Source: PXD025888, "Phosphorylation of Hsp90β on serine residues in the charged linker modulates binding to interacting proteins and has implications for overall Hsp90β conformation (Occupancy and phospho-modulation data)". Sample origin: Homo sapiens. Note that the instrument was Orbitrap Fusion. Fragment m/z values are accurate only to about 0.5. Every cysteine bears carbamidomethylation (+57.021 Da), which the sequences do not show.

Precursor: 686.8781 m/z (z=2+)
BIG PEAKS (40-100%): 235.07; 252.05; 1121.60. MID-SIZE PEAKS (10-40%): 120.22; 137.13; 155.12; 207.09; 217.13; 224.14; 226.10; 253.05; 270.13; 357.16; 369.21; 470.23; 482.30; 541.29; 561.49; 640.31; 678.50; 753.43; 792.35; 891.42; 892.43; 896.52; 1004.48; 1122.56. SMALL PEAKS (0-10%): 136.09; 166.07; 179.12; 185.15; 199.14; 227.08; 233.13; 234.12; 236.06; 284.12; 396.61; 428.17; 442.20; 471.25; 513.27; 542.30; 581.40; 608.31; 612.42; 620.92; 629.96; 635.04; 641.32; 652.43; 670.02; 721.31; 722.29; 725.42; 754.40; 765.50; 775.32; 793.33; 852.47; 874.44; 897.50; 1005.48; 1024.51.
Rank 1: NHPQMIAVLVDK(+8)
Reliability: 99%
Chemical formula: C54[13C]6H101N15[15N]2O17S; Monoisotopic mass: 1371.7424 Da; Bond coverage: 11 of 11; Source protein: Nuclear cap-binding protein subunit 1 (NCBP1, Q09161); Organism: Homo sapiens; Observed mass: 1371.742 Da; Order taken from the database: none
Peak annotations:
- y(1) +K(+8), 155.12
- y(2) +D, 270.13
- y(3) +V, 369.21
- y(4) +L, 482.30
- y(5) +V, 581.40
- y(6) +A, 652.43
- y(7) +I, 765.50
- y(8) +M, 896.52
- y(9) +Q, 1024.51
- y(10) +P, 1121.60
- y(10)++, 561.49
- y(11)++ +H, 629.96
- b(2) +NH, 252.05
- b(5) +PQM, 608.31
- b(6) +I, 721.31
- b(7) +A, 792.35
- b(8) +V, 891.42
- b(9) +L, 1004.48
- y(1)-H2O, 137.13
- y(11)-H2O++, 620.92
- b(2)-NH3, 235.07
- b(7)-NH3, 775.32
- b(8)-NH3, 874.44
- a(2), 224.14
- b(6) M+1, 722.29
- b(7) M+1, 793.33
- b(8) M+1, 892.43
- y(8) M+1, 897.50
- b(9) M+1, 1005.48
- y(10) M+1, 1122.56